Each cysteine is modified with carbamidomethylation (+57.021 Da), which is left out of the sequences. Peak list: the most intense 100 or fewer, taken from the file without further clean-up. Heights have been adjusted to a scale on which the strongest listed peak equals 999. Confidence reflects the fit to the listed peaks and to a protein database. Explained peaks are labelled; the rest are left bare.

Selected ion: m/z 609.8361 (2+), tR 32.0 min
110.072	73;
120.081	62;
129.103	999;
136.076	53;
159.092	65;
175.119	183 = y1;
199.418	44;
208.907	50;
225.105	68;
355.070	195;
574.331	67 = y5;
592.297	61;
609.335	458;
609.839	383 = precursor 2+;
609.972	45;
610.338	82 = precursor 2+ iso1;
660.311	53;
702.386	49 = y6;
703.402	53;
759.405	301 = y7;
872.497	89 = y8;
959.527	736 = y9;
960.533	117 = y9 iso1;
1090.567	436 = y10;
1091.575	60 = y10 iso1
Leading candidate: KMSLGQLQSAR (prob. 99%)
Monoisotopic mass: 1217.6550 Da | Cleavages seen: 7 of 10 | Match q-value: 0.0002 | From protein: LIM and cysteine-rich domains protein 1 (LMCD1, Q9NZU5) | Protein's organism: Homo sapiens | Neutral mass: 1217.658 Da | Residues whose order the peaks leave open: L7-A10

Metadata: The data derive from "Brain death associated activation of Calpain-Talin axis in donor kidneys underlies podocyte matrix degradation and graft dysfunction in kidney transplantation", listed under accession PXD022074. Sample source (organism): Homo sapiens. Recorded for this sample: run type: fraction series; material: kidney cortex biopsy, pooled; fraction: gel slice 14. Proteins were digested with trypsin. The spectra were recorded on Q Exactive HF.